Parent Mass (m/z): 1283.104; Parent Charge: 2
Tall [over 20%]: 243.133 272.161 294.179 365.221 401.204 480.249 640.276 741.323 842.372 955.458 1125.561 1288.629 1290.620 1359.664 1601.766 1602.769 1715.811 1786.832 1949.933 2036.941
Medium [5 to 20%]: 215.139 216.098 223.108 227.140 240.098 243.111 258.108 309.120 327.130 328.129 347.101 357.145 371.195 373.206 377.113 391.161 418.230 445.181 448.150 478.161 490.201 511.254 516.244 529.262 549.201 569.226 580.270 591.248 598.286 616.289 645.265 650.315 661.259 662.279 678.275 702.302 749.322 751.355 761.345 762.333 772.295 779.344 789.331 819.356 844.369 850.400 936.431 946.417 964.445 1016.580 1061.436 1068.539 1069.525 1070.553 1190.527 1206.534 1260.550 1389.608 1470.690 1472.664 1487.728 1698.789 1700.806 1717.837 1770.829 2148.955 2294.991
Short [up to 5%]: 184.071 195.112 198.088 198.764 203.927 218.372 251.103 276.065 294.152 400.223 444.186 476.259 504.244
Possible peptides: {"SAIEQSYANNQAYGLLTTC(cam)DAFK": "99%"}
Share of listed intensity explained: 73% | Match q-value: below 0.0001 | Precursor neutral mass: 2564.193 Da | Residues whose order the peaks leave open: S1-I3, F22-K23
Identified fragments: 198.088: internal-QS-H2O; 215.139: internal-LT; 216.098: internal-QS; 223.108: internal-SY-CO; 240.098: internal-EQ-H2O; 243.111: internal-NQ; 243.133: internal-IE; 251.103: internal-SY; 258.108: internal-EQ; 272.161: b3; 276.065: internal-C(cam)D; 294.179: y2; 347.101: internal-C(cam)DA; 365.221: y3; 371.195: internal-IEQ; 373.206: a4; 377.113: internal-TC(cam)D; 401.204: b4; 448.150: internal-TC(cam)DA; 478.161: internal-TTC(cam)D; 480.249: y4; 511.254: b5-H2O; 529.262: b5; 598.286: b6-H2O; 616.289: b6; 640.276: y5; 741.323: y6; 761.345: b7-H2O; 762.333: b7-NH3; 842.372: y7; 850.400: b8; 946.417: b9-H2O; 955.458: y8; 964.445: b9; 1068.539: y9; 1125.561: y10; 1206.534: b11; 1260.550: b12-NH3; 1288.629: y11; 1359.664: y12; 1470.690: y13-NH3; 1487.728: y13; 1601.766: y14; 1602.769: y14 13C; 1698.789: y15-NH3; 1715.811: y15; 1786.832: y16; 1949.933: y17; 2036.941: y18

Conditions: Proteins were subjected to digestion with trypsin. Fragmentation: HCD.